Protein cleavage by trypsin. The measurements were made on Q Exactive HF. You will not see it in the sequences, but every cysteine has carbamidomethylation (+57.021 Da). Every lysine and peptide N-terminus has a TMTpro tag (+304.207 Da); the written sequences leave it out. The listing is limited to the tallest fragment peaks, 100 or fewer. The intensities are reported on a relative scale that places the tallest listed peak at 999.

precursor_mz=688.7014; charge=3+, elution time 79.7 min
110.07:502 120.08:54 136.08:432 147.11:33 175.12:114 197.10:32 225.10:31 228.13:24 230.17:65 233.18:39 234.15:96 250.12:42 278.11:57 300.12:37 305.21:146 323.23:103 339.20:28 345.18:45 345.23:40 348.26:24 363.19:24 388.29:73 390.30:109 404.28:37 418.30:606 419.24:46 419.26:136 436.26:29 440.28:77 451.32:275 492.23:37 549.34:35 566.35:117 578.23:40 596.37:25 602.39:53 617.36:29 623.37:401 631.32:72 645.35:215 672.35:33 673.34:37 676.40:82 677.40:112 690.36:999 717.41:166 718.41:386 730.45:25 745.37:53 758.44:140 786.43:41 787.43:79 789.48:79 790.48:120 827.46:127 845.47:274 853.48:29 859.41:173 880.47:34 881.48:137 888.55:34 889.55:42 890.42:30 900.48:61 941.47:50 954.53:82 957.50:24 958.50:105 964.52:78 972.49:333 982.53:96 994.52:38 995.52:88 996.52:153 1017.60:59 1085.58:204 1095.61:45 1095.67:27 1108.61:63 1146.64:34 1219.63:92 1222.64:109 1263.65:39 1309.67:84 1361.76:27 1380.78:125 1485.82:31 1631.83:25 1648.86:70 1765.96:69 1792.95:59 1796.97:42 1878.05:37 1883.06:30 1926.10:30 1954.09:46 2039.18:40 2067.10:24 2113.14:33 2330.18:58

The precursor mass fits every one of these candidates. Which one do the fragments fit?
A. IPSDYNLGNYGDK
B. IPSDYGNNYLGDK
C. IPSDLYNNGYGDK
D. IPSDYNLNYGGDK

Option: A; peptide: IPSDYNLGNYGDK. The b and y ions that match come to 11 for A, 7 for B, 8 for C and 9 for D.

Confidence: very strong, 99%
Identified fragments:
451.32 → y1 +K
566.35 → y2 +D
623.37 → y3 +G
786.43 → y4 +Y
900.48 → y5 +N
957.50 → y6 +G
418.30 → b1 +I
602.39 → b3 +PS
717.41 → b4 +D
880.47 → b5 +Y
994.52 → b6 +N
390.30 → a1
300.12 → int. PSD
136.08 → imm Y
305.21 → intact tag